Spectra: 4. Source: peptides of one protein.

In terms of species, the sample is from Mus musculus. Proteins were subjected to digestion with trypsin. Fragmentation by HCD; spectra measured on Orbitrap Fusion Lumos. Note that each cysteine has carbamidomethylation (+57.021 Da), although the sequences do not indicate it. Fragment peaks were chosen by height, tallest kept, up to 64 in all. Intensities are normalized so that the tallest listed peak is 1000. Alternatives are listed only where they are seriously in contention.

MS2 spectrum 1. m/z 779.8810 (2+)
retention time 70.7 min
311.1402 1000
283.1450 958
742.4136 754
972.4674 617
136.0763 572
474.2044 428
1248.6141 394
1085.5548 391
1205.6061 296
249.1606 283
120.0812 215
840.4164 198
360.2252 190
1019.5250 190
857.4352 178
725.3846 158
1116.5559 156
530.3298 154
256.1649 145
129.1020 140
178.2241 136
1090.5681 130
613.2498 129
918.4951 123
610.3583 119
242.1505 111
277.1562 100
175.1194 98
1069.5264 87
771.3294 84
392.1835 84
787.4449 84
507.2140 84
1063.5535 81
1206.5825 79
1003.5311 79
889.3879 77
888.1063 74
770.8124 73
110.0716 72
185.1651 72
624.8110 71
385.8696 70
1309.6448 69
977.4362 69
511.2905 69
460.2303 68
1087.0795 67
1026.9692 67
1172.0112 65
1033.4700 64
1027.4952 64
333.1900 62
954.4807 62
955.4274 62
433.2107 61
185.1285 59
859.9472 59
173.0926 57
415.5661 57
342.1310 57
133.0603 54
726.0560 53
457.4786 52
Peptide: FYYIDDPDGLKVN
Confidence: 0.99
Annotation:
  311.1402 b2
  283.1450 a2
  742.4136 y7
  972.4674 y9
  136.0763 imm. Y
  474.2044 b3
  1248.6141 y11
  1085.5548 y10
  249.1606 internal YI-CO
  120.0812 imm. F
  840.4164 y8-NH3
  360.2252 y3
  857.4352 y8
  725.3846 y7-NH3
  530.3298 y5
  610.3583 internal PDGLKV
  277.1562 internal YI
  392.1835 internal YID
  507.2140 internal YIDD
  624.8110 y11(2+)
  511.2905 internal PDGLK
  133.0603 y1

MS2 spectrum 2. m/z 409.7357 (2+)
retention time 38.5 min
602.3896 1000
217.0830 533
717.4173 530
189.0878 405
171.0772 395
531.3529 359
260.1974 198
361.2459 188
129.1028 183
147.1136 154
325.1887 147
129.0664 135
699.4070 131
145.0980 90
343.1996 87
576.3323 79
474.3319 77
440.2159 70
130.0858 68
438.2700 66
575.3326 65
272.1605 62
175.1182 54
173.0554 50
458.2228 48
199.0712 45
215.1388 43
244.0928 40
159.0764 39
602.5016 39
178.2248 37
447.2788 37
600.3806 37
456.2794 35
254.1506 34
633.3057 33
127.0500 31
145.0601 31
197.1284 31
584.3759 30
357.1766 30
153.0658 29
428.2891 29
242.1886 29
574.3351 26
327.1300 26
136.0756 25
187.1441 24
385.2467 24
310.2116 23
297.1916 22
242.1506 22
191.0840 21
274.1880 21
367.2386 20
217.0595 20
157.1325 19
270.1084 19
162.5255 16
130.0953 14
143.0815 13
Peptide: TDAGLTLK
Confidence: 0.99
Annotation:
  602.3896 y6
  217.0830 b2
  717.4173 y7
  189.0878 a2
  531.3529 y5
  260.1974 y2
  361.2459 y3
  129.1028 y1-H2O
  147.1136 y1
  129.0664 internal AG
  699.4070 y7-H2O
  343.1996 internal AGLT
  474.3319 y4
  440.2159 b5-H2O
  130.0858 y1-NH3
  272.1605 internal GLT
  458.2228 b5
  199.0712 b2-H2O
  215.1388 internal LT
  244.0928 internal DAG
  254.1506 internal GLT-H2O
  197.1284 internal LT-H2O
  584.3759 y6-H2O
  357.1766 internal DAGL
  242.1886 y2-H2O
  327.1300 b4-H2O
  187.1441 internal LT-CO
  385.2467 internal GLTL
  242.1506 internal AGL
  270.1084 b3-H2O

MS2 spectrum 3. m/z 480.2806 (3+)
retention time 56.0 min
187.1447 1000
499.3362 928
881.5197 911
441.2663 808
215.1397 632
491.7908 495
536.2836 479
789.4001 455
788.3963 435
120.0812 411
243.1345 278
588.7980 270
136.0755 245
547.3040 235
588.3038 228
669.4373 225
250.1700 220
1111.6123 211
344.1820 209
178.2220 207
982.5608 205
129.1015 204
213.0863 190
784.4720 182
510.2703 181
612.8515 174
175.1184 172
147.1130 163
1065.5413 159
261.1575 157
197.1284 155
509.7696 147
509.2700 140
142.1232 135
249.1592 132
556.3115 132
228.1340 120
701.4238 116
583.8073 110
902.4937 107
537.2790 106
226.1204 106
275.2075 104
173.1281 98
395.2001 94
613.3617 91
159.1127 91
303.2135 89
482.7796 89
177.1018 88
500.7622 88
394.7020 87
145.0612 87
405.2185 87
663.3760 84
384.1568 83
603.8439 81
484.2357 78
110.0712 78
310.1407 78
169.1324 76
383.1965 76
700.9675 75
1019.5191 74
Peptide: ITIETPDGIPVKR
Confidence: 0.99
Annotation:
  187.1447 a2
  499.3362 y4
  881.5197 y8
  441.2663 y8(2+)
  215.1397 b2
  491.7908 y9(2+)
  243.1345 internal IE
  547.3040 y10-H2O(2+)
  669.4373 y6
  250.1700 y4(2+)
  1111.6123 y10
  344.1820 internal TIE
  982.5608 y9
  213.0863 internal PD
  784.4720 y7
  612.8515 y11(2+)
  175.1184 y1
  197.1284 b2-H2O
  556.3115 y10(2+)
  303.2135 y2
  482.7796 y9-H2O(2+)
  663.3760 y12(2+)
  603.8439 y11-H2O(2+)

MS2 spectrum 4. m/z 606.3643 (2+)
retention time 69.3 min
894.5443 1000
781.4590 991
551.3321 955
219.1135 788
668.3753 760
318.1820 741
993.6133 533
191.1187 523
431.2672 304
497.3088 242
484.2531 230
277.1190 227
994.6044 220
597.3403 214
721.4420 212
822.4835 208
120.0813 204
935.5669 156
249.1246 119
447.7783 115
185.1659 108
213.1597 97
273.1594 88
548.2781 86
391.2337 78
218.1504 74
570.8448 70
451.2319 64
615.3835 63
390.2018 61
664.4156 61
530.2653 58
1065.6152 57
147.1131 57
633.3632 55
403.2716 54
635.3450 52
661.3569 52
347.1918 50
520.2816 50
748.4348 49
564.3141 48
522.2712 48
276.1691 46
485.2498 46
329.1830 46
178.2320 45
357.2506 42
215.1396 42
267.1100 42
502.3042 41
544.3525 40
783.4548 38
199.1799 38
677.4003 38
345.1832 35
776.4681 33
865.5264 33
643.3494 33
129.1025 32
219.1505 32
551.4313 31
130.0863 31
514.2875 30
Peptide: AFVLIALHEAK
Confidence: 0.99
Annotation:
  894.5443 y8
  781.4590 y7
  219.1135 b2
  668.3753 y6
  318.1820 b3
  993.6133 y9
  191.1187 a2
  431.2672 b4
  497.3088 y9(2+)
  484.2531 y4
  597.3403 y5
  120.0813 imm. F
  447.7783 y8(2+)
  185.1659 internal VL-CO
  213.1597 internal VL
  391.2337 y7(2+)
  218.1504 y2
  570.8448 y10(2+)
  451.2319 internal ALHE
  615.3835 b6
  1065.6152 b10
  147.1131 y1
  403.2716 a4
  347.1918 y3
  329.1830 y3-H2O
  267.1100 internal HE
  544.3525 b5
  865.5264 b8
  129.1025 y1-H2O
  130.0863 y1-NH3

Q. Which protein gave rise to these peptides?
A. Complement C3 (C3, Q2UVX4, Bos taurus).